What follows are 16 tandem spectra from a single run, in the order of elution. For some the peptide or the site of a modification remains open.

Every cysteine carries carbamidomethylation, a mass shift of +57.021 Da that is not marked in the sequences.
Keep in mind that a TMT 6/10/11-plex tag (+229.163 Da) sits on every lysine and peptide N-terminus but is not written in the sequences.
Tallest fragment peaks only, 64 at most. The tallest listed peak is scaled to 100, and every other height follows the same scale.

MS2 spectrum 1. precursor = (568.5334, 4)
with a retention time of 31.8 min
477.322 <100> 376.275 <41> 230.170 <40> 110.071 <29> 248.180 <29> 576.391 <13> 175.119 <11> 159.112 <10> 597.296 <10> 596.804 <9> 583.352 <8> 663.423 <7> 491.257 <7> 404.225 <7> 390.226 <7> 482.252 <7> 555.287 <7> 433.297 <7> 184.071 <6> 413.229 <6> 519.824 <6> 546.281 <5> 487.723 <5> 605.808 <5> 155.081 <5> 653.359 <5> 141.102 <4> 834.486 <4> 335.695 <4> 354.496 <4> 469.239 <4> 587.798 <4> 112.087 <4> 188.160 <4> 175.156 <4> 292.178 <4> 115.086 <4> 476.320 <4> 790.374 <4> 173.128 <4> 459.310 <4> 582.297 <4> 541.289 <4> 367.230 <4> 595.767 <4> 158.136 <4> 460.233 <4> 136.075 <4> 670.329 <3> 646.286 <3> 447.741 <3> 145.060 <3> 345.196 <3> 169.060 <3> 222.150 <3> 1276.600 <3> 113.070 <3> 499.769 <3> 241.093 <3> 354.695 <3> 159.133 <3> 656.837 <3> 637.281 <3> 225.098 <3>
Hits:
1) GRAS(ph)SHSSQTQGGGSVTK at M+1 (0.90)
2) GRASS(ph)HSSQTQGGGSVTK at M+1 (0.05)
Too few site-determining ions to place the modification firmly.
Chemical formula: C83[13C]8H155N28[15N]2O35P; Explained intensity: 58%
Matched peaks (best match):
y2 477.322
y1 376.275
intact tag 230.170
H immonium 110.071
y3 576.391
b4-H3PO4 583.352
y4 663.423
b8-H3PO4++ 491.257
b6-H3PO4++ 404.225
b9-H3PO4++ 555.287
b7-H2O++ 487.723
b10-H3PO4++ 605.808
y7 834.486
b5-H3PO4++ 335.695
R-NH3 immonium 112.087
b4-H3PO4++ 292.178
y2-H2O 459.310
b10-NH3++ 646.286
b7-H3PO4++ 447.741
internal GS 145.060
b2++ 222.150
internal SH 225.098

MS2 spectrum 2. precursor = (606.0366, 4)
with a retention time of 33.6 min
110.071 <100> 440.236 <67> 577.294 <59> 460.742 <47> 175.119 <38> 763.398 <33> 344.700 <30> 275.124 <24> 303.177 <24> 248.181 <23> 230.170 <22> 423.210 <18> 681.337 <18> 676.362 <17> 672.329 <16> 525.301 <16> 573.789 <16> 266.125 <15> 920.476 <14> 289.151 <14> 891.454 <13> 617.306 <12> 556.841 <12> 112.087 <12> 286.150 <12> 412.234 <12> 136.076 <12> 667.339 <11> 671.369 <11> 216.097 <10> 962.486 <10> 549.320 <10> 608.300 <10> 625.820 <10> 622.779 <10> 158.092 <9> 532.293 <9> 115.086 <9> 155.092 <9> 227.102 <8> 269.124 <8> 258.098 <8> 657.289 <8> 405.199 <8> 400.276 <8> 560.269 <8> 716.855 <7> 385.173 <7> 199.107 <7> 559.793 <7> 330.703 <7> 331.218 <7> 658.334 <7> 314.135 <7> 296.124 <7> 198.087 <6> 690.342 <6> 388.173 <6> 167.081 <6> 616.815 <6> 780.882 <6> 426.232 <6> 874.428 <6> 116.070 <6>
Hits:
1) TSNRYS(ph)PESQAQSVHHQR (0.99)
Chemical formula: C94[13C]4H155N33[15N]O36P; Explained intensity: 77%
Matched peaks:
H immonium 110.071
y3 440.236
y4 577.294
b6-H3PO4++ 460.742
y1 175.119
y6 763.398
b4++ 344.700
internal HH 275.124
y2 303.177
intact tag 230.170
y3-NH3 423.210
b10-H3PO4++ 681.337
y5 676.362
b8-H3PO4++ 573.789
internal HQ 266.125
b6-H3PO4 920.476
y4++ 289.151
y7 891.454
b9-H3PO4++ 617.306
R-NH3 immonium 112.087
y2-NH3 286.150
Y immonium 136.076
b4-NH3 671.369
internal SQ 216.097
y8 962.486
b8++ 622.779
y1-NH3 158.092
b3 532.293
internal PE 227.102
b9-H2O++ 657.289
y4-NH3 560.269
b11-H3PO4++ 716.855
internal PE-CO 199.107
b1 331.218
internal PES 314.135
internal PES-H2O 296.124
internal SQ-H2O 198.087
b12-H3PO4++ 780.882
b5++ 426.232
y7-NH3 874.428

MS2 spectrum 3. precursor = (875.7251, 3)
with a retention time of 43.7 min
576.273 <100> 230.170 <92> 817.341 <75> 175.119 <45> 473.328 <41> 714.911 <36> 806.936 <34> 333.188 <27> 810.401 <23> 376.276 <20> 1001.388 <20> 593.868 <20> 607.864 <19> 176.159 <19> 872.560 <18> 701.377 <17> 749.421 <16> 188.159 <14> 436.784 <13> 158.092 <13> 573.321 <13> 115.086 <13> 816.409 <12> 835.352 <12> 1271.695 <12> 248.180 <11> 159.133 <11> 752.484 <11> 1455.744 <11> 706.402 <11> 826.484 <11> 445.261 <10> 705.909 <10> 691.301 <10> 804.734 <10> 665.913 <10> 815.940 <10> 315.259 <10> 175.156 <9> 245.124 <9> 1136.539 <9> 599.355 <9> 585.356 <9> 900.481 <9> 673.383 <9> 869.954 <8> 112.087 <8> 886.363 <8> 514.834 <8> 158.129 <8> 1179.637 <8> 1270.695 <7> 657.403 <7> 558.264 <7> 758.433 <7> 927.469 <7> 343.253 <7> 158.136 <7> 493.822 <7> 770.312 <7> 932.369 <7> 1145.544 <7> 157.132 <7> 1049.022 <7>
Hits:
1) LKGDRGEVDS(ph)N(deam)GS(ph)DGGEASR (0.90)
Chemical formula: C93[13C]8H169N29[15N]2O46P2; Explained intensity: 56%
Matched peaks:
y6 576.273
intact tag 230.170
y9-H3PO4 817.341
y1 175.119
b9++ 714.911
b11-H3PO4++ 806.936
y3 333.188
b7++ 607.864
b4 872.560
b10-H3PO4++ 749.421
b4++ 436.784
y1-NH3 158.092
b9-NH3++ 706.402
b9-H2O++ 705.909
y7 691.301
a1 315.259
y2-NH3 245.124
b7-NH3++ 599.355
R-NH3 immonium 112.087
b5++ 514.834
b8++ 657.403
y6-H2O 558.264
b1 343.253
y10-H3PO4 932.369

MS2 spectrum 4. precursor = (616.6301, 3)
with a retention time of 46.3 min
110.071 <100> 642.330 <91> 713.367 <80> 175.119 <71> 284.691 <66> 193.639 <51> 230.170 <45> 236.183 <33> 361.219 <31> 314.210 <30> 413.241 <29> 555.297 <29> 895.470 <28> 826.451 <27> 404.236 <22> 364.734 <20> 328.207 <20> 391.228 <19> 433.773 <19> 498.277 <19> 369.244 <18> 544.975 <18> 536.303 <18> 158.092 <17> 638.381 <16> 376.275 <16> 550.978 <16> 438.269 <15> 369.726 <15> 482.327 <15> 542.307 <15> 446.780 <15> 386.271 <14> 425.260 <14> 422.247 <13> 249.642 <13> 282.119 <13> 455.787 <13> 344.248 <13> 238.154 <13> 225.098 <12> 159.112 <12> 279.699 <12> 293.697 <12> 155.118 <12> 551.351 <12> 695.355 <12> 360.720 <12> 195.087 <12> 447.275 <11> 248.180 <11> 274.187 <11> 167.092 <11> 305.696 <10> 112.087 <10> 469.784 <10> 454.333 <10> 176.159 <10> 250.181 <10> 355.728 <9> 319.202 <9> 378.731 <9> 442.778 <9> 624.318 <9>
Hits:
1) RLS(ph)STS(ph)LASGHSVR at M+1 (0.65)
2) RLSS(ph)TS(ph)LASGHSVR at M+1 (0.30)
Too few site-determining ions to place the modification firmly.
Matched peaks (best match):
H immonium 110.071
y6 642.330
y7 713.367
y1 175.119
b3-H3PO4++ 284.691
b1++ 193.639
intact tag 230.170
y3 361.219
y5 555.297
y9-H3PO4 895.470
y8 826.451
b4-H3PO4++ 328.207
y4 498.277
y1-NH3 158.092
b2-NH3 482.327
b1 386.271
y4++ 249.642
internal SGH 282.119
internal HS 225.098
y7-H2O 695.355
internal GH 195.087
y2 274.187
internal GH-CO 167.092
R-NH3 immonium 112.087
b2++ 250.181
b5-H3PO4++ 378.731
y6-H2O 624.318

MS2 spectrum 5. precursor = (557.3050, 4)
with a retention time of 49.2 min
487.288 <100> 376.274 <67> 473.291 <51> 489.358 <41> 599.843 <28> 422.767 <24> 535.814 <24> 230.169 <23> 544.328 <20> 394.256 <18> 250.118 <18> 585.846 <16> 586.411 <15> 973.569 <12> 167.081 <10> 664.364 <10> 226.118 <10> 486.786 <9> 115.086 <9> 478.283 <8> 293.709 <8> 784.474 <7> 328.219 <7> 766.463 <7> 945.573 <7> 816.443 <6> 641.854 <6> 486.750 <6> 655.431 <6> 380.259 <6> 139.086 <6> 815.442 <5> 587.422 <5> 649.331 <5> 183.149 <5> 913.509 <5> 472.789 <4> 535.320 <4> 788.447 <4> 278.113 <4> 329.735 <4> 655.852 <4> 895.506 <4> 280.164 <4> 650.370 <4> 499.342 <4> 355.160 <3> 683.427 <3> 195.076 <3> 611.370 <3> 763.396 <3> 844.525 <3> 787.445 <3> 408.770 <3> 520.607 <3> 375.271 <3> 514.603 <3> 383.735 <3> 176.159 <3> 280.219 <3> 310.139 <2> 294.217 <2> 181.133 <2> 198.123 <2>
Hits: no reliable match

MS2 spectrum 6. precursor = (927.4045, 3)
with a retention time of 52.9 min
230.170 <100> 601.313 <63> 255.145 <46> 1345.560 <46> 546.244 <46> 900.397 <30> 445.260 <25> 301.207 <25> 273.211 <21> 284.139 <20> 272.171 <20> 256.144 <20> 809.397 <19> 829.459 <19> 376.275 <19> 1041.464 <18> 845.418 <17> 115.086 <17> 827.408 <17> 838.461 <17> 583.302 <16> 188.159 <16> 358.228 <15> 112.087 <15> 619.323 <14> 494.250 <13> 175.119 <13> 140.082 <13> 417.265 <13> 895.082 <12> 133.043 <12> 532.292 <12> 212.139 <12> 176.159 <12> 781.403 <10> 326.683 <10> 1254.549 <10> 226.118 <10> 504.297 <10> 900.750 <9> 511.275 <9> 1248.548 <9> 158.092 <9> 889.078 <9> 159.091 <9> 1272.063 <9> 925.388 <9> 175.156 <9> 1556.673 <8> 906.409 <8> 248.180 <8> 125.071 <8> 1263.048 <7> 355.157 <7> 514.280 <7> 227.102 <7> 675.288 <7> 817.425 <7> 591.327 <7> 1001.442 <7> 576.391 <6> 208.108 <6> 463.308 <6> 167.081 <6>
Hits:
1) AGSSS(ph)PEPWARPSCTPQEGGCPR (0.98)
Chemical formula: C109[13C]4H176N34[15N]O41PS2; Explained intensity: 64%
Matched peaks:
intact tag 230.170
b5-H3PO4 601.313
y2-NH3 255.145
y12 1345.560
y5 546.244
y8 900.397
b3 445.260
b1 301.207
a1 273.211
internal PW 284.139
y2 272.171
internal PW-CO 256.144
y18++ 1041.464
b7-H3PO4 827.408
b2 358.228
R-NH3 immonium 112.087
y1 175.119
a3 417.265
C(cam) immonium 133.043
b4 532.292
internal PQ 226.118
a4 504.297
internal PWAR 511.275
y1-NH3 158.092
W immonium 159.091
b7 925.388
b4-H2O 514.280
internal PE 227.102
y6 675.288
y9 1001.442

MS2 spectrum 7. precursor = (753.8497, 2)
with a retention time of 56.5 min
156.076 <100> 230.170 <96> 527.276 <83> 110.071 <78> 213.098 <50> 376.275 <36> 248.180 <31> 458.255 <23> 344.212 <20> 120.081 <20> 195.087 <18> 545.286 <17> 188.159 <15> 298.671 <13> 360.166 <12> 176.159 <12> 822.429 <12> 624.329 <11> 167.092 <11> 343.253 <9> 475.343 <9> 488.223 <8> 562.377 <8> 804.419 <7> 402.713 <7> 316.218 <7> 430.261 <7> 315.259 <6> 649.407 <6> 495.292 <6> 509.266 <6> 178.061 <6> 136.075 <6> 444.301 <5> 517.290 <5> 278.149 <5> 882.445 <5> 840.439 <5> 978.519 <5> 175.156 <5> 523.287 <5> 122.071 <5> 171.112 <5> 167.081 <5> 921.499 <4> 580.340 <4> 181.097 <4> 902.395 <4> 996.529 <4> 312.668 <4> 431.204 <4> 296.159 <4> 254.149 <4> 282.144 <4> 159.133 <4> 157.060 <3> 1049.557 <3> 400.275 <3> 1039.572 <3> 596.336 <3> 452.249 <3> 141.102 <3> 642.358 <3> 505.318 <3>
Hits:
1) NNS(ph)PPTVGAFGH (0.95)
Chemical formula: C60[13C]4H97N17[15N]O22P; Explained intensity: 67%
Matched peaks:
y1 156.076
intact tag 230.170
b3-H3PO4 527.276
H immonium 110.071
y2 213.098
b2 458.255
b1 344.212
F immonium 120.081
y2-H2O 195.087
y3 360.166
b6-H3PO4 822.429
b4-H3PO4 624.329
y5 488.223
a1 316.218
a2 430.261
internal PPT-H2O 278.149
y9 882.445
b8-H3PO4 978.519
internal PPTVGA 523.287
b7-H3PO4 921.499
b6-H2O 902.395
y4 431.204
internal PPT 296.159
b9-H3PO4 1049.557
internal PPTVG 452.249

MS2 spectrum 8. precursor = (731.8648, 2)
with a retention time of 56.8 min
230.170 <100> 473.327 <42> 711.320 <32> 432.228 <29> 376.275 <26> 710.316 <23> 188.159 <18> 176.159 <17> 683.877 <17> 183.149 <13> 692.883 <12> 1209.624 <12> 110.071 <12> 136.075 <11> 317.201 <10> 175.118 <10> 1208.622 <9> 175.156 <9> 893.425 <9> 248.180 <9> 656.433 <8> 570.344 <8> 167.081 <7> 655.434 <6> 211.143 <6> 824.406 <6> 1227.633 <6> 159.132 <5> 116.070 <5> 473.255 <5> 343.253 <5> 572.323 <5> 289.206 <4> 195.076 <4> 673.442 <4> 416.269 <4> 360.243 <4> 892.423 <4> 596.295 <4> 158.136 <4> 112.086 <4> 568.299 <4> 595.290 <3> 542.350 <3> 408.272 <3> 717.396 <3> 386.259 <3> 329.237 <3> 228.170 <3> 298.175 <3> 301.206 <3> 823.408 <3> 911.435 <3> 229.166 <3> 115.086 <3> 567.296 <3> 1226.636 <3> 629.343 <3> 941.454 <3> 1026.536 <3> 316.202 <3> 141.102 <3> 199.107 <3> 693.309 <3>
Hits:
1) SDYDLS(ph)PK (0.99)
Chemical formula: C56[13C]8H102N11[15N]2O23P; Explained intensity: 45%
Matched peaks:
intact tag 230.170
y2 473.327
b2 432.228
y1 376.275
b4 710.316
Y immonium 136.075
b1 317.201
y4-H3PO4 655.434
a1 289.206
b6-H3PO4 892.423
b3 595.290
y3-H3PO4 542.350
b5 823.408
a3 567.296

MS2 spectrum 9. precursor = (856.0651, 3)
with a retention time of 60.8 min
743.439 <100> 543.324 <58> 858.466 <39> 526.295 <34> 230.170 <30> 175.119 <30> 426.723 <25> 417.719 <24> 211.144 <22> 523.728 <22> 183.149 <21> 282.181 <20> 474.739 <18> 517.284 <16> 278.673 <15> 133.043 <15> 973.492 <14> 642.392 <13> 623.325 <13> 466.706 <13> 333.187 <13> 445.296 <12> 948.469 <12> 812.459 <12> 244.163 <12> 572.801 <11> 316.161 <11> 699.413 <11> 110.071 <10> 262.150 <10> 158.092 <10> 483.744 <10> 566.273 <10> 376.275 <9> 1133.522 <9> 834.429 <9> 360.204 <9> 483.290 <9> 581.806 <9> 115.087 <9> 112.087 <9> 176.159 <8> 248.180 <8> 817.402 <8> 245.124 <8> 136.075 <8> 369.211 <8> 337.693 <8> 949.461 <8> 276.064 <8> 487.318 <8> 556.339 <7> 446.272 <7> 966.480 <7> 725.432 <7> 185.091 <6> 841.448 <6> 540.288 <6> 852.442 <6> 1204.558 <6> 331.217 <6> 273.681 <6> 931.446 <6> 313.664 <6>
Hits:
1) TRSYDNLTT(ph)ACDN(deam)TVPLASR at M+1 (0.90)
Chemical formula: C100[13C]4H171N29[15N]O41PS; Explained intensity: 76%
Matched peaks:
y7 743.439
y5 543.324
y8 858.466
y5-NH3 526.295
intact tag 230.170
y1 175.119
b5++ 426.723
b5-H2O++ 417.719
internal PL 211.144
internal PL-CO 183.149
internal PLA 282.181
b6-H2O++ 474.739
b3-H2O++ 278.673
C(cam) immonium 133.043
y9 973.492
y6 642.392
y3 333.187
b6-H2O 948.469
b2++ 244.163
y3-NH3 316.161
y2 262.150
y1-NH3 158.092
b6++ 483.744
y10 1133.522
b5-H2O 834.429
b4-H2O++ 360.204
b8-H2O++ 581.806
R-NH3 immonium 112.087
y2-NH3 245.124
Y immonium 136.075
b4++ 369.211
b6-NH3 949.461
internal CD 276.064
b2 487.318
b3-H2O 556.339
y4 446.272
b6 966.480
y7-H2O 725.432
b7++ 540.288
b5 852.442
y11 1204.558
b1 331.217

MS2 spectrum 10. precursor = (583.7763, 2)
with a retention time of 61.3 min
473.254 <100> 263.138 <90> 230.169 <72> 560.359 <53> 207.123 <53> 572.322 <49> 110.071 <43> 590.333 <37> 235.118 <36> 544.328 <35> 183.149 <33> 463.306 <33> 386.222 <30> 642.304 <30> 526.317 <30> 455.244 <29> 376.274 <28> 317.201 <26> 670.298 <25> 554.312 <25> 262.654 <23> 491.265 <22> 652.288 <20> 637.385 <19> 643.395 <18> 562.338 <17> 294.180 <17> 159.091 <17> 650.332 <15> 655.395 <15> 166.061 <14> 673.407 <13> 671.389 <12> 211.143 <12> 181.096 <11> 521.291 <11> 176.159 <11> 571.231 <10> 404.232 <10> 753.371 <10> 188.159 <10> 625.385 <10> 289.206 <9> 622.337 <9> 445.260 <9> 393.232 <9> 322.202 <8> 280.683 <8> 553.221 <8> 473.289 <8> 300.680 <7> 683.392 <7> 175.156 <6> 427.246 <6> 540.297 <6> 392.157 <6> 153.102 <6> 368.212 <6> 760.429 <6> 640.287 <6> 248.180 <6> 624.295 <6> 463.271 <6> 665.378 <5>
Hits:
1) SS(ph)SVPHPF (0.55)
2) SSS(ph)VPHPF (0.40)
Too few site-determining ions to place the modification firmly.
Matched peaks (best match):
b3-H3PO4 473.254
y2 263.138
intact tag 230.169
b4-H3PO4 572.322
H immonium 110.071
b2-H3PO4 386.222
a4 642.304
b1 317.201
b4 670.298
b4-H2O 652.288
b3 571.231
a1 289.206
b3-H2O 553.221

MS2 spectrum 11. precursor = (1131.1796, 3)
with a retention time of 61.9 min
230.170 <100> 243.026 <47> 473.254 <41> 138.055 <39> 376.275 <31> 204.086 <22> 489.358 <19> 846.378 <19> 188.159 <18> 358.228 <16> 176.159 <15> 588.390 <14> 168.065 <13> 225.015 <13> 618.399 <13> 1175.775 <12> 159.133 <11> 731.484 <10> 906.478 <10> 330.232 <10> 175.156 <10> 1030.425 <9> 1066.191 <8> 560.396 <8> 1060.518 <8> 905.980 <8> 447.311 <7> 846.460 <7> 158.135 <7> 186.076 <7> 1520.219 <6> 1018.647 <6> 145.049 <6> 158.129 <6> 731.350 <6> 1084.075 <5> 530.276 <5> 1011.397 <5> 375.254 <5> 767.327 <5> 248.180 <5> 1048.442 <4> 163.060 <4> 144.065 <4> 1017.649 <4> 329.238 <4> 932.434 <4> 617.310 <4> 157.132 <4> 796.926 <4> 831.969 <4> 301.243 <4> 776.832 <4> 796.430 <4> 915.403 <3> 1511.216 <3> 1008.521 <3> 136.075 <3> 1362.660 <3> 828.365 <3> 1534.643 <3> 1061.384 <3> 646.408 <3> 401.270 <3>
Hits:
1) QN(deam)GSNDSDRY(ph)S(ph)DNEEDSKIELK (0.90)
Chemical formula: C125[13C]12H220N33[15N]3O59P2; Explained intensity: 47%
Matched peaks:
intact tag 230.170
b2 473.254
y1 376.275
y2 489.358
b6 846.378
b1 358.228
y6++ 588.390
y3 618.399
y6 1175.775
y4 731.484
a1 330.232
b8-H2O 1030.425
b5 731.350
b3 530.276
b8 1048.442
b4 617.310
y10++ 831.969
b7-H2O 915.403
Y immonium 136.075
b6-H2O 828.365

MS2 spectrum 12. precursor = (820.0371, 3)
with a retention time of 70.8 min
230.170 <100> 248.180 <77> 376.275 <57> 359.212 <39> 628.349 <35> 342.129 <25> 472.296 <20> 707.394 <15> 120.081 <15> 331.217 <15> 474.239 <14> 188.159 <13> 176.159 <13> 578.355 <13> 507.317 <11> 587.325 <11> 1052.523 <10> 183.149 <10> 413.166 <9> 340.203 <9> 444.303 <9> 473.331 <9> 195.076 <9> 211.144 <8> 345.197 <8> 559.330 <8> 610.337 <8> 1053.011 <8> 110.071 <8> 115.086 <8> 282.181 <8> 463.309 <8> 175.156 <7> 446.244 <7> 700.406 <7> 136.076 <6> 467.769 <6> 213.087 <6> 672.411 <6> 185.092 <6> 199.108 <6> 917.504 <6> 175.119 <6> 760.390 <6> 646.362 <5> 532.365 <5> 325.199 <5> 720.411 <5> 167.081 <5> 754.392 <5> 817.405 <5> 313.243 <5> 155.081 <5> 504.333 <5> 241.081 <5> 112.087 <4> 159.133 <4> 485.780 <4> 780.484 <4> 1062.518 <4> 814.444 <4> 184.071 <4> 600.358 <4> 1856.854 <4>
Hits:
1) EISS(ph)PARPCS(ph)FEEAMK at M+1 (0.85)
2) something else (0.15)
Chemical formula: C93[13C]8H165N23[15N]2O37P2S2; Explained intensity: 48%
Matched peaks:
intact tag 230.170
y1 376.275
b1 359.212
b4-H3PO4 628.349
b2 472.296
y4 707.394
F immonium 120.081
a1 331.217
y3 578.355
y2 507.317
y7-H3PO4 1052.523
a2 444.303
y4-H2O++ 345.197
b3 559.330
internal PAR 325.199
y12-H3PO4++ 817.405
R-NH3 immonium 112.087

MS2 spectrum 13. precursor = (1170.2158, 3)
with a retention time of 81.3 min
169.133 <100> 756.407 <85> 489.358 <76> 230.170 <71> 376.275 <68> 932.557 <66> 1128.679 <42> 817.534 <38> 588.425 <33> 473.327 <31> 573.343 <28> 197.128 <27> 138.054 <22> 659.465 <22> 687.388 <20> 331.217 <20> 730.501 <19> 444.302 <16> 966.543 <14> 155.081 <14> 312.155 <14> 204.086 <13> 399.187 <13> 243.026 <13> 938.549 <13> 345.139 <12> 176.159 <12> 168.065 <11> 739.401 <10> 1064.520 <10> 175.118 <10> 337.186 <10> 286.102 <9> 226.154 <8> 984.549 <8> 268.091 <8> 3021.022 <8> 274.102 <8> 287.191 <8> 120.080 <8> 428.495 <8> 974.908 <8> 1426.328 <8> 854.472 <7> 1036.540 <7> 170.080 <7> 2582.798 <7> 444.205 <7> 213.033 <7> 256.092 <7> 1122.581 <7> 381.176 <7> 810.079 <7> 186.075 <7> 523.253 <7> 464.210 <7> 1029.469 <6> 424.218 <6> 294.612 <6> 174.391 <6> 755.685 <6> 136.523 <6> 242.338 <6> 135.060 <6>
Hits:
1) TLENS(ph)PIS(ph)SCDTSDTEGPVPVN(deam)SAAVLK at M+1 (0.90)
Chemical formula: C136[13C]8H239N33[15N]2O59P2S; Explained intensity: 70%
Matched peaks:
internal PV-CO 169.133
b5-H3PO4 756.407
y2 489.358
intact tag 230.170
y1 376.275
y7 932.557
y9 1128.679
y6 817.534
y3 588.425
b3 573.343
internal PV 197.128
y4 659.465
b4 687.388
b1 331.217
y5 730.501
b2 444.302
b7-H3PO4 966.543
internal GP 155.081
internal PVN(deam) 312.155
internal PVN(deam)S 399.187
internal N(deam)SAA 345.139
b7 1064.520
internal N(deam)SA 274.102
internal N(deam)SA-H2O 256.092

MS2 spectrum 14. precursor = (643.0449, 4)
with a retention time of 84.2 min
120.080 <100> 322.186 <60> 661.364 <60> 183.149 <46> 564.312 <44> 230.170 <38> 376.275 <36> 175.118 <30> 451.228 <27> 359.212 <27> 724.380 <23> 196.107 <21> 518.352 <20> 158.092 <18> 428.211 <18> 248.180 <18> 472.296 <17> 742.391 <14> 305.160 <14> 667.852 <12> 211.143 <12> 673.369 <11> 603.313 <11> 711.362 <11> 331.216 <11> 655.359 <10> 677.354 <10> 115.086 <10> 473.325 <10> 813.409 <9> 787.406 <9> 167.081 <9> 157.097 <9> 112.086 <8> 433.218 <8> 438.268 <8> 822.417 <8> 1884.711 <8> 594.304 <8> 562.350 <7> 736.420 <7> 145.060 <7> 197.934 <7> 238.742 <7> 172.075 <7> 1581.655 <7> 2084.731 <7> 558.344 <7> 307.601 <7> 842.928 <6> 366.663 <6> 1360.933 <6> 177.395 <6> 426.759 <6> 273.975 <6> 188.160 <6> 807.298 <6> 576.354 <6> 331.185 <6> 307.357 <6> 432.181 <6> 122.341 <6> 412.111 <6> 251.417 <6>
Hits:
1) ELSNS(ph)PLRENSFGS(ph)PLEFR at M+1 (0.75)
2) ELSNSPLRENS(ph)FGS(ph)PLEFR at M+1 (0.10)
3) ELSNS(ph)PLRENS(ph)FGSPLEFR at M+1 (0.05)
4) ELSNS(ph)PLREN(deam)S(ph)FGSPLEFR (0.05)
Matched peaks (best match):
F immonium 120.080
y2 322.186
y5 661.364
internal PL-CO 183.149
y4 564.312
intact tag 230.170
y1 175.118
y3 451.228
b1 359.212
y1-NH3 158.092
b2 472.296
b5-H3PO4 742.391
y2-NH3 305.160
internal PL 211.143
b4 673.369
a1 331.216
b4-H2O 655.359
y7-H3PO4 787.406
R-NH3 immonium 112.086
y3-H2O 433.218
y5++ 331.185

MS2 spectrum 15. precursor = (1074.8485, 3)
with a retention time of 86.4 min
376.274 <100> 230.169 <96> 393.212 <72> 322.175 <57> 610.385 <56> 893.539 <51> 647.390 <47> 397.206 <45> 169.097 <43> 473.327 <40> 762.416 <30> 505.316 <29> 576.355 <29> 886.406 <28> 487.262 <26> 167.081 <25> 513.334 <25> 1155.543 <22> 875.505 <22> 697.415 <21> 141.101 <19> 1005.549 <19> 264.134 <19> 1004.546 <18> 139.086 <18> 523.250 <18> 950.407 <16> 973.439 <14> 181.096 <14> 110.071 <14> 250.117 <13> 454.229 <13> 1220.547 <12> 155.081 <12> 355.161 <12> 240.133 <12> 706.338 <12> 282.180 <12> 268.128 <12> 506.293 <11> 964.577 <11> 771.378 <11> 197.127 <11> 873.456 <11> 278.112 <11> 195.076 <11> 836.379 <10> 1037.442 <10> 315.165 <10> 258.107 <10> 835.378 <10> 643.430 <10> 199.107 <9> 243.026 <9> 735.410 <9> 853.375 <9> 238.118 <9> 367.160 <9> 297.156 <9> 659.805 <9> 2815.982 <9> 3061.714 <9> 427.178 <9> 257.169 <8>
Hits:
1) M(ox)TNNEDSLS(ph)PTSSTLSNLELDAAEK at M+1 (0.55)
2) M(ox)TNNEDSLSPTSSTLS(ph)NLELDAAEK at M+1 (0.10)
3) M(ox)TNNEDSLSPTSST(ph)LSNLELDAAEK at M+1 (0.05)
4) M(ox)TNNEDSLSPTS(ph)STLSNLELDAAEK at M+1 (0.05)
5) something else (0.25)
Too few site-determining ions to place the modification firmly.
Matched peaks (best match):
y1 376.274
intact tag 230.169
y4 647.390
y5 762.416
y2 505.316
y3 576.355
b6-CH4SO 886.406
y6 875.505
y7 iso1 1005.549
y7 1004.546
b6 950.407
b7-CH4SO 973.439
b4 706.338
b5-CH4SO 771.378
b5 iso1 836.379
b7 1037.442
internal LSN 315.165
internal DAA 258.107
b5 835.378
internal LSN-H2O 297.156

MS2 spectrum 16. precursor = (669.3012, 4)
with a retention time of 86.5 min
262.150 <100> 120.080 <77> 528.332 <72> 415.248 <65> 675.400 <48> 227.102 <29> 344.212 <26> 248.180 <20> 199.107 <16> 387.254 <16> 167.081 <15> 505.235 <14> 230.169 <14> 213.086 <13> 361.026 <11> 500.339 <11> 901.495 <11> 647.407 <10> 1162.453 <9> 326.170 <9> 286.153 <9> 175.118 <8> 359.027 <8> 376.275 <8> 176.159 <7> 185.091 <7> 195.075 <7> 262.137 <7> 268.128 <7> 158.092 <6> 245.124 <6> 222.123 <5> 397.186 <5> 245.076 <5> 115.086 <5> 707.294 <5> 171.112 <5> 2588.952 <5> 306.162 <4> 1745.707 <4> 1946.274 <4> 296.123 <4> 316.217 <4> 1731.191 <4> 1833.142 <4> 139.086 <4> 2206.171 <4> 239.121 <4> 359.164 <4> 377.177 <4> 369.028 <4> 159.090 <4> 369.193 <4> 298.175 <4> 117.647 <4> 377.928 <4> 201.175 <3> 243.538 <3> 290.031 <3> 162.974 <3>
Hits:
1) NALFPEVFS(ph)PTPDENSDQN(deam)SR (0.90)
Chemical formula: C109[13C]4H170N28[15N]O44P; Explained intensity: 76%
Matched peaks:
y2 262.150
F immonium 120.080
b3 528.332
b2 415.248
b4 675.400
internal PE 227.102
b1 344.212
internal PT 199.107
a2 387.254
y4 505.235
intact tag 230.169
internal PD 213.086
a3 500.339
b6 901.495
a4 647.407
y10 1162.453
internal PEV 326.170
y1 175.118
internal PD-CO 185.091
y1-NH3 158.092
y2-NH3 245.124
internal DE 245.076
y6 707.294
internal PT-CO 171.112
a1 316.217
y3-H2O 359.164
y3 377.177

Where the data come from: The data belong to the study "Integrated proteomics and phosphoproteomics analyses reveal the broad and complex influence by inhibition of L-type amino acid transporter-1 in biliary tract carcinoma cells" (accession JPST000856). Biological source: Homo sapiens. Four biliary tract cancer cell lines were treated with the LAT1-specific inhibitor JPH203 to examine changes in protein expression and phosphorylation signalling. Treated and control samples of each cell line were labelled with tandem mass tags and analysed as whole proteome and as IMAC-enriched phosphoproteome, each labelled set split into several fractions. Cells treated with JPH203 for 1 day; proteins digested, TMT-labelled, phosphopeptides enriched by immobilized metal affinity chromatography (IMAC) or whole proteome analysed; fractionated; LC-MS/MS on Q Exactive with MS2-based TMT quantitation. Sample details: strain: KKU-100; material: biliary tract cancer cells; extract: IMAC phosphopeptide enrichment. The digest was prepared with trypsin. MS/MS acquired on Q Exactive.